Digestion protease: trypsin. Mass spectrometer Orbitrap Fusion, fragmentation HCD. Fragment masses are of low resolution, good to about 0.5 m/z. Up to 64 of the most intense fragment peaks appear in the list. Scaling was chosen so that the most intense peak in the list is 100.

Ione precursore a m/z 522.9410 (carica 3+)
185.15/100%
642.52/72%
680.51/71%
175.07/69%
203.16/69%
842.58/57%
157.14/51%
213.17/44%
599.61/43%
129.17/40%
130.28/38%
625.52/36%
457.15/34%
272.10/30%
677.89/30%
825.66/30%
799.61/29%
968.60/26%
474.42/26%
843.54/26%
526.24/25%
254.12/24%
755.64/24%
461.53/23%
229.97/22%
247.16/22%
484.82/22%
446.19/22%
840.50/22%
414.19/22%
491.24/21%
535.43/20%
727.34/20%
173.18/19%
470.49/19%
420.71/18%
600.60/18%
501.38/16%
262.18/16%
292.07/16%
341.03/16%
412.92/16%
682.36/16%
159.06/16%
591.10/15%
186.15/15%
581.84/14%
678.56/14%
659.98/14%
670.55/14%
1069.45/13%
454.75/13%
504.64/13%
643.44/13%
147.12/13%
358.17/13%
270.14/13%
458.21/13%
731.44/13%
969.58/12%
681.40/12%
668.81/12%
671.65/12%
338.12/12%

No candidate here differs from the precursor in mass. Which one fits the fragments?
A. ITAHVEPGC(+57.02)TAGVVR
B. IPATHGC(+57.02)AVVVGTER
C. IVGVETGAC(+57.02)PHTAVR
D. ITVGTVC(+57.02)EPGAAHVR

The answer is C. b and y ions that find a matching peak: 3 for A, 7 for B, 17 for C and 3 for D.

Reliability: confident
Matched peaks:
157.14  y1-H2O+
173.18  y3++
175.07  y1+
185.15  a2+
213.17  b2+
270.14  b3+
341.03  y6++
420.71  y7++
446.19  y4+
484.82  y9++
535.43  y10++
599.61  b6+ or y11++
677.89  y13++
680.51  y6+
681.40  y6+ isotope
727.34  y14++ or b8+
840.50  y7+
968.60  y9+
969.58  y9+ isotope
1069.45  y10+